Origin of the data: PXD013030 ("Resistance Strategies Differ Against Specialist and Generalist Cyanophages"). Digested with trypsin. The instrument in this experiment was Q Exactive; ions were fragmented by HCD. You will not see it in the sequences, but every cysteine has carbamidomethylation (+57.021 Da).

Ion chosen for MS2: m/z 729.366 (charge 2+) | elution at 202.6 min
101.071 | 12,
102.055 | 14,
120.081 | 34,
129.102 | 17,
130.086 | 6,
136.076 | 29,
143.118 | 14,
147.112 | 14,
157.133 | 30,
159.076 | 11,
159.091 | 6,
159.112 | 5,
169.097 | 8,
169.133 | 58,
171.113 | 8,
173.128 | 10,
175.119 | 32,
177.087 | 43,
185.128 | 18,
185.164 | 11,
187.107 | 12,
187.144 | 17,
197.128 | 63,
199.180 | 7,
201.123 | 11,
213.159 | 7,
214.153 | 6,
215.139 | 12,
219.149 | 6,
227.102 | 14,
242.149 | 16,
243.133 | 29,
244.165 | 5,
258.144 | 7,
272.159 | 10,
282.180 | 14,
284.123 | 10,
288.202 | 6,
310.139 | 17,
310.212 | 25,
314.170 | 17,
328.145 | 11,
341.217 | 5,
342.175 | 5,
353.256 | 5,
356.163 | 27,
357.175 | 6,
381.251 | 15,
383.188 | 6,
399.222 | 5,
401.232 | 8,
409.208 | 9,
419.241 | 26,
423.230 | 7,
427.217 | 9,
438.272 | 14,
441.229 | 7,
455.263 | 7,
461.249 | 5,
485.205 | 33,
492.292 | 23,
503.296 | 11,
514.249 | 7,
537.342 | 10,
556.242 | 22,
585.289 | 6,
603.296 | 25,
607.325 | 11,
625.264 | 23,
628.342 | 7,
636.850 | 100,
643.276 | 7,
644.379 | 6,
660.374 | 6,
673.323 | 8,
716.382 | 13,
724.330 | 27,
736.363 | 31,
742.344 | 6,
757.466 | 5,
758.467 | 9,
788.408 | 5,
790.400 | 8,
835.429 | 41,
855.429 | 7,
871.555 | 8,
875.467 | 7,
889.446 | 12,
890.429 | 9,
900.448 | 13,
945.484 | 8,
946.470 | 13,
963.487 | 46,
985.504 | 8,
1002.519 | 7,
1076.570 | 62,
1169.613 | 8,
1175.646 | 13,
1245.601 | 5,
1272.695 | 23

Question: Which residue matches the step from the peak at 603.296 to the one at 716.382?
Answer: The residue matching the gap of 113.086 is leucine or isoleucine (L/I), residue mass 113.084.

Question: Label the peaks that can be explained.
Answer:
mz,ion
101.071,imm. Q
102.055,imm. E
159.076,y2-H2O
177.087,y2
258.144,y3-H2O
356.163,b3
485.205,b4
556.242,b5
585.289,y6-H2O
603.296,y6
625.264,b6-H2O
643.276,b6
716.382,y7
724.330,b7-H2O
742.344,b7
855.429,b8

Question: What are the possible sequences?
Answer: (pyro)-QMLEASVLPETVSA, very high, 99%
Probably co-isolated: ALPVLQVEDGFLR, charge 2, m/z 728.91; its peaks: y1 175.119, b2 185.128, b3 282.180, y2 288.202, b4 381.251, y4 492.292, y6 736.363, y7 835.429, y8 963.487, y9 1076.570, b11 1169.613, y10 1175.646, y11 1272.695